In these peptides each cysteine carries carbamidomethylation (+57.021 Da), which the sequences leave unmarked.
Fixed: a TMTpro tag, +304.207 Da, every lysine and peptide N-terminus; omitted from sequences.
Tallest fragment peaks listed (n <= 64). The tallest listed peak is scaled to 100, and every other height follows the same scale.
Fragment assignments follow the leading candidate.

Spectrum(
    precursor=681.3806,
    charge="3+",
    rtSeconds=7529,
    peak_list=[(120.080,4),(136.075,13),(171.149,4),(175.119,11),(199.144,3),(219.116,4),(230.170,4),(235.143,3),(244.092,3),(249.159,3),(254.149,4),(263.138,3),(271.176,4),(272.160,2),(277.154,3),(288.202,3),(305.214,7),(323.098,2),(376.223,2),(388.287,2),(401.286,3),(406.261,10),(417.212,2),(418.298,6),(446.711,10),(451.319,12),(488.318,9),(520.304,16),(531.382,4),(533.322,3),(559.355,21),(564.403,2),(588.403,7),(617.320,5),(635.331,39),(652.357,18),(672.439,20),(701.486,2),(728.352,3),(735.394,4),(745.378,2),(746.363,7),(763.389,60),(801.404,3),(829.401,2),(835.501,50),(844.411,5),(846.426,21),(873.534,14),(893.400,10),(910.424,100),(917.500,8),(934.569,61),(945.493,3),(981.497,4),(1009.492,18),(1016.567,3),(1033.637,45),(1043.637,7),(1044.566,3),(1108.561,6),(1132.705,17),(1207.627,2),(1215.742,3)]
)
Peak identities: [(136.075, "imm. Y"), (171.149, "internal VV-28"), (175.119, "y1"), (199.144, "internal VV"), (235.143, "internal VY-28"), (244.092, "internal DQ"), (249.159, "internal YL-28"), (254.149, "internal LAS-18"), (263.138, "internal VY"), (271.176, "y2-17"), (272.160, "internal LAS"), (277.154, "internal YL"), (288.202, "y2"), (305.214, "intact tag"), (376.223, "internal VYL"), (401.286, "y3"), (406.261, "b1"), (488.318, "y4"), (520.304, "b2"), (559.355, "y5"), (617.320, "b3-18"), (635.331, "b3"), (672.439, "y6"), (735.394, "a4"), (745.378, "b4-18"), (746.363, "b4-17"), (763.389, "b4"), (835.501, "y7"), (846.426, "b5-64"), (893.400, "b5-17"), (910.424, "b5"), (934.569, "y8"), (945.493, "b6-64"), (981.497, "a6"), (1009.492, "b6"), (1033.637, "y9"), (1044.566, "b7-64"), (1108.561, "b7"), (1132.705, "y10"), (1207.627, "b8"), (1215.742, "y11-64")]
Match: TNDQM[Oxidation]VVVYLASLIR
Estimated probability: 0.99
Monoisotopic mass: 2041.1203 Da; Taxon: Mus musculus; Precursor neutral mass: 2041.120 Da; Stretches of unproven order: none

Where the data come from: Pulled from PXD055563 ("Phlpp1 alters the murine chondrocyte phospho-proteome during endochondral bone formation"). This one is from Mus musculus. The digesting enzyme was trypsin. MS instrument: Orbitrap Fusion Lumos.